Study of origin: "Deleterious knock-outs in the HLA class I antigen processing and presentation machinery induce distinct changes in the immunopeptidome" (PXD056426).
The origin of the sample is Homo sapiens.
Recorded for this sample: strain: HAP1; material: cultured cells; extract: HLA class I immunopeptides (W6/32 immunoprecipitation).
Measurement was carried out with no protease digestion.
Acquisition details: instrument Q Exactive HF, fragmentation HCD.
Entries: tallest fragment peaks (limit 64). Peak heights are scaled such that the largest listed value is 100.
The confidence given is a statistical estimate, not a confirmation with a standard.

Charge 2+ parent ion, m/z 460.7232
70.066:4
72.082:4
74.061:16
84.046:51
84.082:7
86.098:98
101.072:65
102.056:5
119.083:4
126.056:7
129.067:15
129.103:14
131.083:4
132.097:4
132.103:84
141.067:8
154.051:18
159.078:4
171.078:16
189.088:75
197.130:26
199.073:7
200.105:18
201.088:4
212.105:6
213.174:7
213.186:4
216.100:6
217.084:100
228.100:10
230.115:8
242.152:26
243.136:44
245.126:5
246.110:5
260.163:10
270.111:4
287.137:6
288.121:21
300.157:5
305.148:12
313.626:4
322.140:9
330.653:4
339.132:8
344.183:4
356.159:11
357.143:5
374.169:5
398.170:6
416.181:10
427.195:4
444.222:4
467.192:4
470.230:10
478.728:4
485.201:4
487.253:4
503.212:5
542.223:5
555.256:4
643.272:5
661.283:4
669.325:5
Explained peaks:
132.103 → y1
260.163 → y2
217.084 → b2
288.121 → b3
416.181 → b4
503.212 → b5
661.283 → b7
242.152 → y2-H2O
243.136 → y2-NH3
344.183 → y3-NH3
487.253 → y5-H2O
199.073 → b2-H2O
270.111 → b3-H2O
398.170 → b4-H2O
485.201 → b5-H2O
542.223 → b6-H2O
643.272 → b7-H2O
189.088 → a2
131.083 → internal-GT-CO
141.067 → internal-GT-H2O
159.078 → internal-GT
200.105 → internal-AQ
201.088 → internal-EA
212.105 → internal-TQ-H2O
216.100 → internal-QS
228.100 → internal-SGT-H2O
230.115 → internal-TQ
246.110 → internal-SGT
287.137 → internal-AQS
374.169 → internal-QSGT
74.061 → imm T
84.046 → imm E-H2O
86.098 → imm L/I
101.072 → imm Q
102.056 → imm E
Plausible peptides: {"SEAQSGTQL": "near certain"}
Modifications: none; Elemental formula: C36H61N11O17; Theoretical neutral mass: 919.4247 Da; Precursor error: +7.8 ppm; Bonds covered: 6 of 8; Source protein: Cleavage and polyadenylation specificity factor subunit 1 (CPSF1, Q10570); Taxon: Homo sapiens; Observed mass: 919.432 Da; Stretches of unproven order: S1-E2, G6-T7